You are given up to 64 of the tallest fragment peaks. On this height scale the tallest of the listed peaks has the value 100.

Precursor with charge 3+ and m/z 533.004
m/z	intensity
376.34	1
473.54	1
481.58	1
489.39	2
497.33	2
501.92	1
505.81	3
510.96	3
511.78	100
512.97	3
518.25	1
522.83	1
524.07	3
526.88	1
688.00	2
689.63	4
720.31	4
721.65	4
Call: [TMT6plex]-K[TMT6plex]SM[Oxidation]STVLK[TMT6plex], fair, 65% / [TMT6plex]-K[TMT6plex]SM[Oxidation]STVIK[TMT6plex], speculative, 25%
Mass alone cannot separate the I and L versions.
Ion assignments for the first candidate: 689.63: y4

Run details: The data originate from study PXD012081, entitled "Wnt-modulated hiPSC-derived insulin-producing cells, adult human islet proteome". The sample was sourced from Homo sapiens. Experimental condition: run type: fraction series; material: hiPSC-derived pancreatic endocrine cells and adult pancreatic islets (mixed in TMT pool); extract: basic pH reversed-phase peptide fraction. Proteins were proteolysed with trypsin. Run on Orbitrap Fusion, fragmented with CID. Fragment tolerance: 0.5 m/z.